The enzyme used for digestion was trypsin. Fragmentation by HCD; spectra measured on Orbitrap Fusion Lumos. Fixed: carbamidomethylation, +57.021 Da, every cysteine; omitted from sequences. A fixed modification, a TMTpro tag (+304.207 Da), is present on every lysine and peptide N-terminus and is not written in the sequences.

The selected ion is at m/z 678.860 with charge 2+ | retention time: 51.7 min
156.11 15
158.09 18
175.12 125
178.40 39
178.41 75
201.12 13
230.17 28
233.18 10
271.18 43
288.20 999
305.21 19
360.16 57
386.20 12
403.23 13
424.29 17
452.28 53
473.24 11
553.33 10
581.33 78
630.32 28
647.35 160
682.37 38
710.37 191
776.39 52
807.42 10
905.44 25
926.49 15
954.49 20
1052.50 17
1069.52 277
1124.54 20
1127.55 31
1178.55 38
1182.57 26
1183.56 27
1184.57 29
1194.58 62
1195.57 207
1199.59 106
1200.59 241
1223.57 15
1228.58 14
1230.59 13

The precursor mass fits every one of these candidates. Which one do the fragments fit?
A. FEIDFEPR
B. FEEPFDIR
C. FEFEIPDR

B = FEEPFDIR. Matching b and y ions: 5 for A, 12 for B and 5 for C.

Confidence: 99%
Fragment annotation: 158.09 = y1-NH3+ | 175.12 = y1+ | 271.18 = y2-NH3+ | 288.20 = y2+ | 305.21 = whole tag | 360.16 = internal-PFD | 386.20 = y3-NH3+ | 403.23 = y3+ | 424.29 = a1+ | 452.28 = b1+ | 473.24 = internal-PFDI | 553.33 = a2+ | 581.33 = b2+ | 630.32 = y5-NH3+ | 647.35 = y5+ | 682.37 = a3+ | 710.37 = b3+ | 776.39 = y6+ | 807.42 = b4+ | 905.44 = y7+ | 926.49 = a5+ | 954.49 = b5+ | 1069.52 = b6+